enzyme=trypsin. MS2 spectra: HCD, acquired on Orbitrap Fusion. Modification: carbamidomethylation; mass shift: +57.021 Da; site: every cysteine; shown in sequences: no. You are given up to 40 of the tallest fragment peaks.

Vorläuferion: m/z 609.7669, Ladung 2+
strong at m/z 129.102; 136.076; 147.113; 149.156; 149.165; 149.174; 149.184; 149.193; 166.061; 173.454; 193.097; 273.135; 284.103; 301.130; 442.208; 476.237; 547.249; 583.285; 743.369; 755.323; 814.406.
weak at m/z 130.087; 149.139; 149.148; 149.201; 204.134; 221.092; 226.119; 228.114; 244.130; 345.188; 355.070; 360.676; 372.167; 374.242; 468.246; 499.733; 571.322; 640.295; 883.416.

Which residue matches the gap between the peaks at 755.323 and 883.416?
Spacing 128.093 -> lysine (K), residue mass 128.095.

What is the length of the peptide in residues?
Its length is 11 residues.

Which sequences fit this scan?
#1 GYDKDGN(deam)ASYK, 98%

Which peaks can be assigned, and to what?
y1: 147.113
y4: 468.246
y6: 640.295
y7: 755.323
y8: 883.416
y8^2: 442.208
b2: 221.092
y1-H2O: 129.102
y1-NH3: 130.087
a2: 193.097
Imm-Y: 136.076

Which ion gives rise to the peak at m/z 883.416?
The peak at m/z 883.416 is y8: the last 8 residues (KDGNASYK), charge 1+.